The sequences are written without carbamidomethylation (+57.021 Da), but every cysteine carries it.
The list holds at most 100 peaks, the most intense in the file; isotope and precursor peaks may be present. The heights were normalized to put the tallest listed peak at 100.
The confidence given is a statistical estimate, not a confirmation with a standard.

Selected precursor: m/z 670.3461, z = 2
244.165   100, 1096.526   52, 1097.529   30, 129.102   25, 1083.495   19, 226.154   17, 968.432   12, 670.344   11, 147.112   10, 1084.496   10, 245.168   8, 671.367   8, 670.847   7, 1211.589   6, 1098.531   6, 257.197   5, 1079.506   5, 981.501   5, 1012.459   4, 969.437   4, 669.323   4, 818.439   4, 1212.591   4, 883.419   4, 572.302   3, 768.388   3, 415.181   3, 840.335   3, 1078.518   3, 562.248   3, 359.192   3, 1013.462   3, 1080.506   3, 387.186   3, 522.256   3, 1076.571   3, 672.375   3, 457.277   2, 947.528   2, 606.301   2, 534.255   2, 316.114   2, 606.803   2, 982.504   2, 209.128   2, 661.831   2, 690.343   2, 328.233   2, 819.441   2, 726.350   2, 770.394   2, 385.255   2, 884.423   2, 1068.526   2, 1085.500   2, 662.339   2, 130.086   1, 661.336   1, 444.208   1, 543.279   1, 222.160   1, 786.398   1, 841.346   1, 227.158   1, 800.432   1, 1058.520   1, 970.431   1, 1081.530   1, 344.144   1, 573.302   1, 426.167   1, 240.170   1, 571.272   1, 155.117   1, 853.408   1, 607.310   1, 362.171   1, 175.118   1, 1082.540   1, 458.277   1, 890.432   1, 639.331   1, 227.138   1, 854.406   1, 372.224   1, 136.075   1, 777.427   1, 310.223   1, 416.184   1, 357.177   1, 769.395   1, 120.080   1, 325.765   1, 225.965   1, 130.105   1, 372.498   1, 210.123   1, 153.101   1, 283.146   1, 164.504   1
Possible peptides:
* KKAEDVFYDPK | very strong, 99%
Elemental formula: C62H94N14O19
Calculated mass: 1338.6820 Da
Backbone bonds with an ion: 9 of 10
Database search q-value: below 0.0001
Protein: Peptidase family S33 (Fjoh_1801, A5FIZ2)
Position in protein: 139-149
Organism: Flavobacterium johnsoniae
Order not shown by the fragments: V6-F7
Peaks accounted for: 120.08 (imm. F); 129.10 (y1-H2O); 130.09 (y1-NH3); 130.11 (y1-H2O M+1); 136.08 (imm. Y); 147.11 (y1); 226.15 (y2-H2O); 227.14 (y2-NH3); 227.16 (y2-H2O M+1); 240.17 (b2-NH3); 244.17 (y2); 245.17 (y2 M+1); 257.20 (b2); 310.22 (b3-H2O); 316.11 (internal AED); 328.23 (b3); 344.14 (internal EDV); 359.19 (y3); 362.17 (internal DVF); 415.18 (internal AEDV); 416.18 (internal AEDV M+1); 426.17 (internal FYD); 444.21 (internal KAED); 457.28 (b4); 458.28 (b4 M+1); 522.26 (y4); 572.30 (b5); 573.30 (b5 M+1); 606.30 (y10 2+); 606.80 (y10 2+ M+1); 607.31 (y10 2+ M+2); 661.34 (p-H2O 2+); 661.83 (p-NH3 2+); 662.34 (p-NH3 2+ M+1); 670.34 (p 2+); 670.85 (p 2+ M+1); 768.39 (y6); 769.40 (y6 M+1); 800.43 (b7-H2O); 818.44 (b7); 819.44 (b7 M+1); 883.42 (y7); 884.42 (y7 M+1); 981.50 (b8); 982.50 (b8 M+1); 1012.46 (y8); 1013.46 (y8 M+1); 1068.53 (a9); 1078.52 (b9-H2O); 1079.51 (b9-NH3); 1080.51 (b9-NH3 M+1); 1083.50 (y9); 1084.50 (y9 M+1); 1085.50 (y9 M+2); 1096.53 (b9); 1097.53 (b9 M+1); 1098.53 (b9 M+2); 1211.59 (y10); 1212.59 (y10 M+1)

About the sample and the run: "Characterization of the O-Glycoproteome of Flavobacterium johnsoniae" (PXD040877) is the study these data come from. organism=Flavobacterium johnsoniae UW101. Sample conditions: strain: UW101; extract: SDS-PAGE gel bands, trypsin digest. Proteins were cut into peptides with trypsin. Analysis was carried out on Orbitrap Fusion Lumos.